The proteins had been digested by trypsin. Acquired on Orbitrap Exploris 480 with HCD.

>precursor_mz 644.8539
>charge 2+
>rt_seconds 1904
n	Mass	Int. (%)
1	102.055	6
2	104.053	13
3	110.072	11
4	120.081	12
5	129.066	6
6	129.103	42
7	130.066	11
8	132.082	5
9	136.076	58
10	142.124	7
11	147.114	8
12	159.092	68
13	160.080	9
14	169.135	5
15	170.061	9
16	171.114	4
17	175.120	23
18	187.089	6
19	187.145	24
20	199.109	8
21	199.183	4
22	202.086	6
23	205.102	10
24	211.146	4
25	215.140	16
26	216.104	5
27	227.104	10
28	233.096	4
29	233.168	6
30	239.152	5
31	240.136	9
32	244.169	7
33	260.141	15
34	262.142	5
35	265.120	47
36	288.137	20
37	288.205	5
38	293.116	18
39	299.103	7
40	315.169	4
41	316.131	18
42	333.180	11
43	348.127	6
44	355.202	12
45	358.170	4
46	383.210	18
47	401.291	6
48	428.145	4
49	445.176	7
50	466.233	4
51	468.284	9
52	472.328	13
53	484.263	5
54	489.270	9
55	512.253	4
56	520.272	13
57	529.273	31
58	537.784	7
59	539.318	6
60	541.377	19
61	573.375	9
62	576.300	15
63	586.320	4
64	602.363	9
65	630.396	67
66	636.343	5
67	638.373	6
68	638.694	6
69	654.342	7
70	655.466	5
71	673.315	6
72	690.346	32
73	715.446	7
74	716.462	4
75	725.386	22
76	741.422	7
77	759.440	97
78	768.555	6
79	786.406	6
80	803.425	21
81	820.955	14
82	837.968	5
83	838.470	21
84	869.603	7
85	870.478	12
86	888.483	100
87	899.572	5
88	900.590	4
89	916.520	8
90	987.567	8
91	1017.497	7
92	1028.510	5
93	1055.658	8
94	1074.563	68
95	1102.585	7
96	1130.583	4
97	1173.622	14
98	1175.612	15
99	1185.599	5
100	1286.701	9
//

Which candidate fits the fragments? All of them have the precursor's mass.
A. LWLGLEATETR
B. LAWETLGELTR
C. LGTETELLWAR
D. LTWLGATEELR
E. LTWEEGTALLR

LTWEEGTALLR, candidate E. Matched b and y fragment ions: 2 for A, 2 for B, 4 for C, 7 for D and 12 for E.

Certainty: 99%
Explained peaks: 888.483 y8 | 759.440 y7 | 159.092 Imm-W | 1074.563 y9 | 630.396 y6 | 529.273 y9-NH3++ | 187.145 a2 | 175.120 y1 | 288.137 internal TW | 316.131 internal WE | 383.210 b3-H2O | 215.140 b2 | 260.141 internal TW-CO | 1175.612 y10 | 472.328 y4 | 870.478 y8-H2O | 573.375 y5 | 741.422 y7-H2O | 537.784 y9++ | 445.176 internal WEE | 102.055 Imm-E | 401.291 y3 | 636.343 prec-NH3++ | 288.205 y2 | 512.253 b4-H2O
Another precursor seems to contribute: YEPEKIADALLNSGVADK [z=3] - 147.114 y1 | 262.142 y2 | 293.116 b2 | 333.180 y3 | 489.270 y5 | 576.300 y6 | 690.346 y7 | 803.425 y8 | 916.520 y9 | 1017.497 b9 | 1102.585 y11 | 1130.583 b10 | 1173.622 y12 | 1286.701 y13